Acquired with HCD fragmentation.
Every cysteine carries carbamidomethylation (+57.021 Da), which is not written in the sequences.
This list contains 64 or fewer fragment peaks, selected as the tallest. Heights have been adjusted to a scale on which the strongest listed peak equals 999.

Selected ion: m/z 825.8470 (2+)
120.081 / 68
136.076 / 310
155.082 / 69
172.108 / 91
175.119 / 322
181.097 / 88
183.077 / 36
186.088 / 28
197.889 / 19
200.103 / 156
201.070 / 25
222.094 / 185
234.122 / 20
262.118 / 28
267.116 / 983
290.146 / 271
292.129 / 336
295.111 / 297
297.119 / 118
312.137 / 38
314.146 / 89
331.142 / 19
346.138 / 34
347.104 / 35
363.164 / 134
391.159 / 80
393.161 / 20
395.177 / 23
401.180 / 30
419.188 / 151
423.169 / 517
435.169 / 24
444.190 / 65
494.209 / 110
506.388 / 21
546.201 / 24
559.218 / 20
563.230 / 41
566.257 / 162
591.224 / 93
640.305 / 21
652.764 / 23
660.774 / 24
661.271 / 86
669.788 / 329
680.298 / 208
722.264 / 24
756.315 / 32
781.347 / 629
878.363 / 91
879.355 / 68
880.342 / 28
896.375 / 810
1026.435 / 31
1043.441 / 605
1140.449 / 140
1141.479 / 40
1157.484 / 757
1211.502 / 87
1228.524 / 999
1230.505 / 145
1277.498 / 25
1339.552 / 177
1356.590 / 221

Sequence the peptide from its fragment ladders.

Precursor m/z 825.8470, charge 2+, neutral mass 1649.679 Da.

y ions: C-terminus first, starting mass water plus a proton (19.018):
y1 175.119: +156.101 = R
y2 290.146: +115.027 = D
y3 419.188: +129.042 = E
y4 566.257: +147.069 = F
y5 680.298: +114.041 = N
y6 781.347: +101.049 = T
y7 896.375: +115.028 = D
y8 1043.441: +147.066 = F
y9 1157.484: +114.043 = N
y10 1228.524: +71.040 = A
y11 1356.590: +128.066 = Q
Delta mass, final y ion to intact peptide (MH+): 294.10 = a gap that may be F + M(+15.99), or M + Y (this step gives no order)

Beginning at a proton (1.007), read the b ions from the N-terminus:
b2 295.111: +294.104 = a gap that may be F + M(+15.99), or M + Y (this step gives no order)
b3 423.169: +128.058 = Q
b4 494.209: +71.040 = A

So far the sequence reads [gap 294.104]QANFDTNFEDR, with masses in place of the unread parts.

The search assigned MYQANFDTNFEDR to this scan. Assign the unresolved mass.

- MY: calculated 294.104, observed 294.104
The whole peptide comes to 1649.678 Da, against 1649.679 measured.

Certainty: 99%
Fragment matches: [(175.12, "y1"), (290.15, "y2"), (419.19, "y3"), (566.26, "y4"), (680.30, "y5"), (781.35, "y6"), (896.38, "y7"), (1043.44, "y8"), (1157.48, "y9"), (1228.52, "y10"), (1356.59, "y11"), (295.11, "b2"), (423.17, "b3"), (494.21, "b4"), (401.18, "y3-H2O"), (878.36, "y7-H2O"), (879.36, "y7-NH3"), (1140.45, "y9-NH3"), (1211.50, "y10-NH3"), (1339.55, "y11-NH3"), (669.79, "y11-H2O^2"), (591.22, "b5-NH3"), (267.12, "a2"), (395.18, "a3"), (172.11, "int QA-CO"), (186.09, "int AN"), (200.10, "int QA"), (234.12, "int NF-CO"), (262.12, "int NF"), (292.13, "int YQ"), (314.15, "int QAN"), (363.16, "int YQA"), (391.16, "int NFE"), (120.08, "imm(F)"), (136.08, "imm(Y)")]